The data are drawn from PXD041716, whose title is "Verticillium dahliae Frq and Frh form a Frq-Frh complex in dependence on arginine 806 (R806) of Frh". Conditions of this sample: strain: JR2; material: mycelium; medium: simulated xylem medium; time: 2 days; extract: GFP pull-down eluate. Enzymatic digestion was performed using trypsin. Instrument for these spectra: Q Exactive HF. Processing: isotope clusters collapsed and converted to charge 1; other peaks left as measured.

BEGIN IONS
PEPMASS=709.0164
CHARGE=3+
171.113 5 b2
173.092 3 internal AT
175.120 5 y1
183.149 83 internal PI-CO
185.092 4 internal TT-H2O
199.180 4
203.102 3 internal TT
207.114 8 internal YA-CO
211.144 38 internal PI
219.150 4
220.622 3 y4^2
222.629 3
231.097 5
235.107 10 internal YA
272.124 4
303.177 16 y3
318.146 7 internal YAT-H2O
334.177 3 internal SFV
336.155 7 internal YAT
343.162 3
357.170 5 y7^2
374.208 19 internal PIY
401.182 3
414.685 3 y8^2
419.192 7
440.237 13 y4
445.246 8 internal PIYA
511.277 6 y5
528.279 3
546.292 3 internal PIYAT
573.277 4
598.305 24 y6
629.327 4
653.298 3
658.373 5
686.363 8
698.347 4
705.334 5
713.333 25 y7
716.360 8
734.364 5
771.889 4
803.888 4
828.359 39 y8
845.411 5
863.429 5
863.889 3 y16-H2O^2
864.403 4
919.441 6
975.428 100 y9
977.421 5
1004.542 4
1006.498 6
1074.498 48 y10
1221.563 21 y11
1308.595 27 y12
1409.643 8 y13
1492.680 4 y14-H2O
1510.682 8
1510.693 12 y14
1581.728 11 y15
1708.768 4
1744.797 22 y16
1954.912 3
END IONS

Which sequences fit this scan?
AVPIYATTSFVFDDSAHGAR (99%)

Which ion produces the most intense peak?
The ion observed at m/z 975.428 is y9. It represents the last 9 residues (FDDSAHGAR), charge 1+.